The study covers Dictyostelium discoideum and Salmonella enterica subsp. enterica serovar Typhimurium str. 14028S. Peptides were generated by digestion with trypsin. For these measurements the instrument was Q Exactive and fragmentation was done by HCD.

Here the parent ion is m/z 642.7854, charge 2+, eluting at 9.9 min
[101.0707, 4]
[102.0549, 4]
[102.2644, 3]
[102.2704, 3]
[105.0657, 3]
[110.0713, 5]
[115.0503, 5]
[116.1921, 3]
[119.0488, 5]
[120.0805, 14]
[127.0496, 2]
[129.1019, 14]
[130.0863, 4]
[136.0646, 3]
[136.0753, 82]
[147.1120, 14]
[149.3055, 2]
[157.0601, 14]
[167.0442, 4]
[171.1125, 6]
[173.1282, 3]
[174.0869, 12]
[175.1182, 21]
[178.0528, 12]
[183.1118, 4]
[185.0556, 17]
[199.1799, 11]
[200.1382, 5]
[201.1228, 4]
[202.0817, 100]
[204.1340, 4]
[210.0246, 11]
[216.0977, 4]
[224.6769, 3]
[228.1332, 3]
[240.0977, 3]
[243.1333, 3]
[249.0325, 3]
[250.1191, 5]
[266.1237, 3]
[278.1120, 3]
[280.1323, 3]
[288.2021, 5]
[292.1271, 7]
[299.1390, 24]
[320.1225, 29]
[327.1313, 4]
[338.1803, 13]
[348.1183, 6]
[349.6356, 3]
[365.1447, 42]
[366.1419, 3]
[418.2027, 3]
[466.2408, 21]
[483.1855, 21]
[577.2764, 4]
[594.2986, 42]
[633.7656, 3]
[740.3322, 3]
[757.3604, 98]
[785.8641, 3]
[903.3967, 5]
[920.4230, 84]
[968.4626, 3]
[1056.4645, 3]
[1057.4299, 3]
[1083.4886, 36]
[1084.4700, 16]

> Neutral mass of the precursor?
The value is 1283.556 Da, the product of (m/z − 1.00728) and 2.

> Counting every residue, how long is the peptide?
A total of 9 residues.

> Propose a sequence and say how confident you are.
SNYYYQQYR (99%)

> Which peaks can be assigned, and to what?
202.0817 b2+ | 757.3604 y5+ | 920.4230 y6+ | 136.0753 imm. Y | 594.2986 y4+ | 365.1447 b3+ | 1083.4886 y7+ | 299.1390 internal-YY-CO | 175.1182 y1+ | 466.2408 y3+ | 185.0556 b2-NH3+ | 338.1803 y2+ | 174.0869 a2+ | 292.1271 internal-YQ | 348.1183 b3-NH3+ | 250.1191 internal-NY-CO | 903.3967 y6-NH3+ | 327.1313 internal-YY | 101.0707 imm. Q | 577.2764 y4-NH3+ | 740.3322 y5-NH3+ | 278.1120 internal-NY

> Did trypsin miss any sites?
It has none.